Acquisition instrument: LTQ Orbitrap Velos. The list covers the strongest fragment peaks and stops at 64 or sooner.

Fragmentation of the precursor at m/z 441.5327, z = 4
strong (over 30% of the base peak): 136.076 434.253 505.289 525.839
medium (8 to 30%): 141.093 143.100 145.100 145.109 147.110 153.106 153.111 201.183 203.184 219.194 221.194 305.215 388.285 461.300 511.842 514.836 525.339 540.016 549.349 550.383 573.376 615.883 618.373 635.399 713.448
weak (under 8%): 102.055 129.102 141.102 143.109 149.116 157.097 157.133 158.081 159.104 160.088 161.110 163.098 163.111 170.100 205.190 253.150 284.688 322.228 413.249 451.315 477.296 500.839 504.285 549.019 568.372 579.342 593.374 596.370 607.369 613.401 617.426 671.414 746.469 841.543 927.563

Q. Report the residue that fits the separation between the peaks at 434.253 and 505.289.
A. The interval measures 71.036 and matches alanine (A), residue mass 71.037.

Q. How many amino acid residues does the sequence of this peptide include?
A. 7 residues.

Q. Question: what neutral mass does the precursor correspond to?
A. 1762.102 Da, where the mass equals 4 times (m/z − 1.00728).

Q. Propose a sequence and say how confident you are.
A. [+304.2054]-EAIK[+304.2054]YK[+304.2054]V [99%]

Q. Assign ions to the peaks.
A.
ion	m/z
immonium E	102.055
immonium Y	136.076
intact tag	305.215
b1+	434.253
a2+	477.296
b2+	505.289
b4++	525.839
b6+++	549.349
y2+	550.383
internal K[+304.2054]Y-CO	568.372
y4++	573.376
internal K[+304.2054]Y	596.370
b5++	607.369
internal AIK[+304.2054]	617.426
b3+	618.373
y3+	713.448

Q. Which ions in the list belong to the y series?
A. y2, y3 and y4.